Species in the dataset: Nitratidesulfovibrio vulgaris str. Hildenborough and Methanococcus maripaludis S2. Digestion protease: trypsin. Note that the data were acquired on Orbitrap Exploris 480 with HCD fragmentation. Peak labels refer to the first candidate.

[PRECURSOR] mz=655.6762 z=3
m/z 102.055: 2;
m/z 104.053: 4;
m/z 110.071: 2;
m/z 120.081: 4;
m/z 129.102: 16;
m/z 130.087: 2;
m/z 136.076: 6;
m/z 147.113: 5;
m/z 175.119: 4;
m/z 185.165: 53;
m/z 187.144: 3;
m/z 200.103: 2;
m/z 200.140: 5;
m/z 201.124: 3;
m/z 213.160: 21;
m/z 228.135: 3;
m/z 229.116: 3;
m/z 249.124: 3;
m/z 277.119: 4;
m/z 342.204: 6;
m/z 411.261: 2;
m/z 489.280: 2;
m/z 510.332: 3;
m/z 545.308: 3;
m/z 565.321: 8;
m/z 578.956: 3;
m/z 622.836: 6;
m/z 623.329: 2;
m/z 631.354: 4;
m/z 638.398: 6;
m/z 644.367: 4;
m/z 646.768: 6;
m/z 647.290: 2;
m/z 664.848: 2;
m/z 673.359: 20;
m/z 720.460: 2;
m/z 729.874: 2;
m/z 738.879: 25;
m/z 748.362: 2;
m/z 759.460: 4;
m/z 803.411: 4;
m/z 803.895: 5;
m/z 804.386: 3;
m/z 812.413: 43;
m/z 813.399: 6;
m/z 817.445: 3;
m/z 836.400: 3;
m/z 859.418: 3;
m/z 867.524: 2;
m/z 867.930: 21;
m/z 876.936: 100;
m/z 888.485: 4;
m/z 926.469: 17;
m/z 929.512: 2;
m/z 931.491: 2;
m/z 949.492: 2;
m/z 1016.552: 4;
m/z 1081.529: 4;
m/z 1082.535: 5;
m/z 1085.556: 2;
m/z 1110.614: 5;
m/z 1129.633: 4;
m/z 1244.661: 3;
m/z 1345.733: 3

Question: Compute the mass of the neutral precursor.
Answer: Take the m/z, subtract 1.00728, multiply what remains by 3, and you get 1964.007 Da.

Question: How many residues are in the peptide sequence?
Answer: A total of 16 residues.

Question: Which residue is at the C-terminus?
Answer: Lysine, K.

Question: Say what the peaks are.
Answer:
147.113  y1 +K
631.354  y5
888.485  y7 +EK
1016.552  y8 +Q
1129.633  y9 +L
565.321  y9^2
1244.661  y10 +D
622.836  y10^2
673.359  y11^2 +T
738.879  y12^2 +M
812.413  y13^2 +F
876.936  y14^2 +E
926.469  y15^2 +V
213.160  b2 +LV
342.204  b3 +E
129.102  y1-H2O
130.087  y1-NH3
200.140  y2-H2O
201.124  y2-NH3
664.848  y11-NH3^2
729.874  y12-H2O^2
803.411  y13-H2O^2
803.895  y13-NH3^2
867.930  y14-H2O^2
185.165  a2
200.103  QA internal
249.124  EF-CO internal
277.119  EF internal
102.055  E immonium
104.053  M immonium
120.081  F immonium

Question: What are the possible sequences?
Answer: LVEFMTDLQEKREQAK
Chance of being right: 0.99
Next best: n/a

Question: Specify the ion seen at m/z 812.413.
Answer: The peak at m/z 812.413 is y13^2: the last 13 residues (FMTDLQEKREQAK), charge 2+.